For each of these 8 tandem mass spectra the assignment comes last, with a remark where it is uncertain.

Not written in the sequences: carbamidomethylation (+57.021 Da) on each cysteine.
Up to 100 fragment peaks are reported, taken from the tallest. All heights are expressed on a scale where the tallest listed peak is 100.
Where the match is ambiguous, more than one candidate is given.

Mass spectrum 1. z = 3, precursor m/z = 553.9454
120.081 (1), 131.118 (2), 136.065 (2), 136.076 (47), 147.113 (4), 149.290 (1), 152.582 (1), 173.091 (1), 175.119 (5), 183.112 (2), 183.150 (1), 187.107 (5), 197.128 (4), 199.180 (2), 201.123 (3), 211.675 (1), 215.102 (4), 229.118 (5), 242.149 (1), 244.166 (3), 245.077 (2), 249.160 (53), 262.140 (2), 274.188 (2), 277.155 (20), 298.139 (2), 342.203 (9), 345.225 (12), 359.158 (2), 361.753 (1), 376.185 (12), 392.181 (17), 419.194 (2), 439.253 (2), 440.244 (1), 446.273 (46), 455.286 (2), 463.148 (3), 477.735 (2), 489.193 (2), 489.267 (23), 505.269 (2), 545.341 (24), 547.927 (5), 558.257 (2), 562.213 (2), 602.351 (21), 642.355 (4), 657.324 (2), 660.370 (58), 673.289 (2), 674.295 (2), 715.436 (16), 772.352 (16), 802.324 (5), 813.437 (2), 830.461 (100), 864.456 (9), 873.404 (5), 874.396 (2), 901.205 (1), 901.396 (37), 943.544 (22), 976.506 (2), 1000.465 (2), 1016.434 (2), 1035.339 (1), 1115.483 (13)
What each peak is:
* 175.119 = y1
* 274.188 = y2
* 345.225 = y3
* 446.273 = y4
* 545.341 = y5
* 660.370 = y6
* 197.128 = b2
* 439.253 = b4
* 657.324 = b5
* 772.352 = b6
* 901.396 = b7
* 1000.465 = b8
* 1115.483 = b9
* 642.355 = y6-H2O
* 873.404 = a7
* 463.148 = int EW[+31.9898]D
* 558.257 = int PIEW[+31.9898]
* 562.213 = int W[+31.9898]DEV
* 802.324 = int PIEW[+31.9898]DE
Sequence: VPIEW[+31.9898]DEVDVTAVR
Probability: 0.80
Alternative assignments: -

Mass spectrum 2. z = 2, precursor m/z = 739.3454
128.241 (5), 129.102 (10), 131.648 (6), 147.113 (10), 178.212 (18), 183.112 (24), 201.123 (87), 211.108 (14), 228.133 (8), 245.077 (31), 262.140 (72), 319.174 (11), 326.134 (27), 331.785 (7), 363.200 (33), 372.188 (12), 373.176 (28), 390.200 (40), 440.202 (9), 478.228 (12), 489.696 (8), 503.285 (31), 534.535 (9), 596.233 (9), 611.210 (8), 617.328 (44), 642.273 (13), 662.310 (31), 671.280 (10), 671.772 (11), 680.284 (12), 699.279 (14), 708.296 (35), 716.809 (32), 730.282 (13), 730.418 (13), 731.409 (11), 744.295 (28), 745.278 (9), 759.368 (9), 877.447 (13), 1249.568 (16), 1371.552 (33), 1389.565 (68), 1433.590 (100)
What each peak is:
* 147.113 = y1
* 262.140 = y2
* 390.200 = y3
* 503.285 = y4
* 617.328 = y5
* 730.418 = y6
* 877.447 = y7
* 1249.568 = y10
* 129.102 = y1-H2O
* 372.188 = y3-H2O
* 373.176 = y3-NH3
* 211.108 = b2-H2O
* 326.134 = b3-H2O
* 201.123 = a2
Sequence: EVDEQM[+15.9949]LNIQN[+0.9840]K
Probability: 0.99
Alternative assignments: -

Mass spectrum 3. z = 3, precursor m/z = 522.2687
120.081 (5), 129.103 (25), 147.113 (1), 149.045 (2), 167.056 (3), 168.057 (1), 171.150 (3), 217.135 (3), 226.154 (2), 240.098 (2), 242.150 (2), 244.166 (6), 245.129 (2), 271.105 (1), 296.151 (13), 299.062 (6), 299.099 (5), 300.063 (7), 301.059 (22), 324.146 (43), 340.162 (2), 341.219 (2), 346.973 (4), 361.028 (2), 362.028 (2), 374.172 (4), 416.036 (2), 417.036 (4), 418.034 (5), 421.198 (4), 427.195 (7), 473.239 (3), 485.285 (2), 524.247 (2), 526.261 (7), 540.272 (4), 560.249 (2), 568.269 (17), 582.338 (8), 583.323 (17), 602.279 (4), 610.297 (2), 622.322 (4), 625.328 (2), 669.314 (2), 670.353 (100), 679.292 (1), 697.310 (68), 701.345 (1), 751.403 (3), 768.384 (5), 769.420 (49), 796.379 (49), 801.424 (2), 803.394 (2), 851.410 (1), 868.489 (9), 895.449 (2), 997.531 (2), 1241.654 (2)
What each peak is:
* 147.113 = y1
* 244.166 = y2
* 583.323 = y6
* 670.353 = y7
* 769.420 = y8
* 868.489 = y9
* 997.531 = y10
* 1241.654 = y12
* 324.146 = b2
* 421.198 = b3
* 568.269 = b4
* 697.310 = b5
* 796.379 = b6
* 895.449 = b7
* 129.103 = y1-H2O
* 226.154 = y2-H2O
* 296.151 = a2
* 540.272 = a4
* 669.314 = a5
* 768.384 = a6
* 217.135 = int PF-CO
* 245.129 = int PF
* 299.099 = int SD[-18.0106]GG
* 340.162 = int D[-18.0106]GGK
* 374.172 = int PFE
* 473.239 = int PFEV
* 560.249 = int WPFE
* 120.081 = F immonium
Sequence: HWPFEVVSD[-18.0106]GGKPK
Probability: 0.70
Alternative assignments: -

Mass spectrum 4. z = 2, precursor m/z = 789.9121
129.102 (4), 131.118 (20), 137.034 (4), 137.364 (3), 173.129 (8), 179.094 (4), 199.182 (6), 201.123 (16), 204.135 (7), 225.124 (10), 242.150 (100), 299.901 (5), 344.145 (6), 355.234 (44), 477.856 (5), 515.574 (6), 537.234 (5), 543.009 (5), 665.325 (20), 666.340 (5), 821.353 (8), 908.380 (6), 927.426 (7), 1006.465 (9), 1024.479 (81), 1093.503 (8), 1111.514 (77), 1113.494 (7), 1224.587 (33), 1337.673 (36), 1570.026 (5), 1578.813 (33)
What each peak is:
* 204.135 = y2
* 537.234 = y4
* 665.325 = y5
* 927.426 = y7
* 1024.479 = y8
* 1111.514 = y9
* 1224.587 = y10
* 1337.673 = y11
* 242.150 = b2
* 355.234 = b3
* 129.102 = y1-H2O
* 1006.465 = y8-H2O
* 1093.503 = y9-H2O
* 225.124 = b2-NH3
* 1578.813 = parent
* 173.129 = int LS-CO
* 201.123 = int LS
* 821.353 = int PFDKW[+31.9898]D
Sequence: LQLLSPFDKW[+31.9898]DGK
Probability: 0.85
Alternative assignments: -

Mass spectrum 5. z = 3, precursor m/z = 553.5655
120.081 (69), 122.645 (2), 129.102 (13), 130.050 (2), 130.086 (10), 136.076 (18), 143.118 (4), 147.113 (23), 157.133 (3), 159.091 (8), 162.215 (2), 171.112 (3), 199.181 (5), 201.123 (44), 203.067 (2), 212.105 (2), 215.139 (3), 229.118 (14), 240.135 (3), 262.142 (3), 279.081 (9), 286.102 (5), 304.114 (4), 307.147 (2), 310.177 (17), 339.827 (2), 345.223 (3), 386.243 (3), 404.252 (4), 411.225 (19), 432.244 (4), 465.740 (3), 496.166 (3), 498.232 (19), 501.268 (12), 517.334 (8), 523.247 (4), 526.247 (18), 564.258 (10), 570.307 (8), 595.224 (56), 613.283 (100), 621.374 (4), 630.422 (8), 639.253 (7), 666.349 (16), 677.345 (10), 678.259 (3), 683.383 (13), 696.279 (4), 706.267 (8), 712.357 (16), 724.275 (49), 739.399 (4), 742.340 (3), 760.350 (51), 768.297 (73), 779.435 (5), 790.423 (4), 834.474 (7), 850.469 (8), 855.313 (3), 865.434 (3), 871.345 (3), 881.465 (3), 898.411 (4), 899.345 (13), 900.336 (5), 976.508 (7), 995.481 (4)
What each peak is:
* 147.113 = y1
* 310.177 = y2
* 411.225 = y3
* 526.247 = y4
* 613.283 = y5
* 307.147 = y5 2+
* 760.350 = y6
* 639.253 = b6
* 768.297 = b7
* 899.345 = b8
* 129.102 = y1-H2O
* 130.086 = y1-NH3
* 742.340 = y6-H2O
* 871.345 = a8
* 203.067 = int SD
* 215.139 = int IT
* 286.102 = int SDT-H2O
* 304.114 = int SDT
* 120.081 = F immonium
* 136.076 = Y immonium
Sequence: DIITGDEMFSDTYK + an aluminium ion in place of three protons (+23.958 Da) (site open)
Probability: 0.90
Alternative assignments: -

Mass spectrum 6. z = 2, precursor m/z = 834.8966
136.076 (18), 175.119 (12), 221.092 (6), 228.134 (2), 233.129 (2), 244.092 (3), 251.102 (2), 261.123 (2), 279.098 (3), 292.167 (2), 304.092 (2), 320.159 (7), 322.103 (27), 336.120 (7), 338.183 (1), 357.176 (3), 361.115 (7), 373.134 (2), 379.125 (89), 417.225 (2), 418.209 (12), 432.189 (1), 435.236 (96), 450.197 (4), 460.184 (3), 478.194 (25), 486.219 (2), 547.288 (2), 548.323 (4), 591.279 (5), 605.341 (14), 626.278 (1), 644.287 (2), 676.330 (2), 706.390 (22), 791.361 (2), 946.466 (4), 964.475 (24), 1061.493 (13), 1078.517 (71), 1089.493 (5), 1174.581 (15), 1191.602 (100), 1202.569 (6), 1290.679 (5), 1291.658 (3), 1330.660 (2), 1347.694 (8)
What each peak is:
* 175.119 = y1
* 338.183 = y2
* 435.236 = y3
* 548.323 = y4
* 605.341 = y5
* 706.390 = y6
* 964.475 = y8
* 1078.517 = y9
* 1191.602 = y10
* 1290.679 = y11
* 1347.694 = y12
* 322.103 = b2
* 379.125 = b3
* 478.194 = b4
* 591.279 = b5
* 417.225 = y3-H2O
* 418.209 = y3-NH3
* 946.466 = y8-H2O
* 1061.493 = y9-NH3
* 1174.581 = y10-NH3
* 1330.660 = y12-NH3
* 304.092 = b2-H2O
* 361.115 = b3-H2O
* 460.184 = b4-H2O
* 450.197 = a4
* 221.092 = int YG
* 228.134 = int LN
* 233.129 = int PY-CO
* 244.092 = int NE
* 261.123 = int PY
* 320.159 = int YGV
* 357.176 = int LNE
* 373.134 = int NEE
* 486.219 = int LNEE
* 136.076 = Y immonium
Sequence: [+43.0058]-DYGVLNEETGIPYR
Probability: 0.80
Alternative assignments: -

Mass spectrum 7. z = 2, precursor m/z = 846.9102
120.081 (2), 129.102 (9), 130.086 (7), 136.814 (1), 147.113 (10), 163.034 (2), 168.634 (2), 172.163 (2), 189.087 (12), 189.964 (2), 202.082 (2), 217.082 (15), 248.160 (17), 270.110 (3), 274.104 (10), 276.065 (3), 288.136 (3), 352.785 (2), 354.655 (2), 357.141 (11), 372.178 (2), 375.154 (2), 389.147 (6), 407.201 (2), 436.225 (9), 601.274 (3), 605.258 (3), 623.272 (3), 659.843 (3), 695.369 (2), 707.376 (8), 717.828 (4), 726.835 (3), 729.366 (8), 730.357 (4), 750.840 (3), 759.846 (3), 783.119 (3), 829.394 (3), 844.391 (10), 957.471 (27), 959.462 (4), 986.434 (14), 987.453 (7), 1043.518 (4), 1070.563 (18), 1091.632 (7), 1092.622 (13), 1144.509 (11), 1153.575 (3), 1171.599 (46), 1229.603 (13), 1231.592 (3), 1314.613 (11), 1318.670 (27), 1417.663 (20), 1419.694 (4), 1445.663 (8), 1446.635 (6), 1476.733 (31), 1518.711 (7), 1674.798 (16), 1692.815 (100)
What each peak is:
* 147.113 = y1
* 248.160 = y2
* 436.225 = y4
* 707.376 = y7
* 844.391 = y8
* 957.471 = y9
* 1070.563 = y10
* 1171.599 = y11
* 1318.670 = y12
* 659.843 = y12 2+
* 1419.694 = y13
* 1476.733 = y14
* 217.082 = b2
* 274.104 = b3
* 375.154 = b4
* 623.272 = b6
* 986.434 = b9
* 1144.509 = b11
* 1314.613 = b13
* 1445.663 = b14
* 129.102 = y1-H2O
* 130.086 = y1-NH3
* 1153.575 = y11-H2O
* 730.357 = y14-NH3 2+
* 357.141 = b4-H2O
* 605.258 = b6-H2O
* 189.087 = a2
* 1417.663 = a14
* 1692.815 = parent
* 120.081 = F immonium
Sequence: SEGTFTIIDTGIGMTK with a sodium ion in place of a proton (+21.982 Da); the site is not settled
Probability: 0.90
Alternative assignments: -

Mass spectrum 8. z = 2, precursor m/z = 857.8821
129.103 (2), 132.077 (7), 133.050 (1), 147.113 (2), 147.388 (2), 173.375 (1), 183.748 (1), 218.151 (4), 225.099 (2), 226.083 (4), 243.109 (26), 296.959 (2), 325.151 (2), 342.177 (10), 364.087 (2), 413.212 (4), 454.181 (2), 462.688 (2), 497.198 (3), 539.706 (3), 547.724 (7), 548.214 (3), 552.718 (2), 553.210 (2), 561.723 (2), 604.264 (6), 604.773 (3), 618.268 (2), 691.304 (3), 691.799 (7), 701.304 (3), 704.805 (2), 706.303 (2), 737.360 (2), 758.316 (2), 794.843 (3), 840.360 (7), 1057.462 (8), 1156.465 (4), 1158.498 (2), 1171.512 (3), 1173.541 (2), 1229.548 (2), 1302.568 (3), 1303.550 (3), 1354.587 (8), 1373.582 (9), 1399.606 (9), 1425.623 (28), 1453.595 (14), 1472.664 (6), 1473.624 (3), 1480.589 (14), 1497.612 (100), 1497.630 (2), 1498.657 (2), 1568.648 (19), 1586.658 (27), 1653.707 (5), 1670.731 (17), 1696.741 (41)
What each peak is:
* 147.113 = y1
* 218.151 = y2
* 1057.462 = y9
* 1171.512 = y10
* 1373.582 = y12
* 1472.664 = y13
* 243.109 = b2
* 342.177 = b3
* 413.212 = b4
* 1497.612 = b13
* 1568.648 = b14
* 129.103 = y1-H2O
* 225.099 = b2-H2O
* 226.083 = b2-NH3
* 325.151 = b3-NH3
* 1480.589 = b13-NH3
Sequence: NQVAMNPNNTIFDAK and a calcium ion in place of two protons (+37.947 Da), position not fixed by the fragments
Probability: 0.90
Alternative assignments: -

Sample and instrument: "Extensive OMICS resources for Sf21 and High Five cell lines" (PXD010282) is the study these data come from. Species listed for the study: Spodoptera frugiperda and Trichoplusia ni. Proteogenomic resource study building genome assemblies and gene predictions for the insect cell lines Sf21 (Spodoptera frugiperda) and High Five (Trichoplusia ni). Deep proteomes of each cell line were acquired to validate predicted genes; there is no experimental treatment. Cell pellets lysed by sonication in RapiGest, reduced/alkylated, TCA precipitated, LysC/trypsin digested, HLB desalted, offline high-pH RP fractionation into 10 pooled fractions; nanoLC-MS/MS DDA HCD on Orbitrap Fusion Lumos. Protease: trypsin. Fragment peaks have been charge-reduced to 1+ wherever their charge could be determined.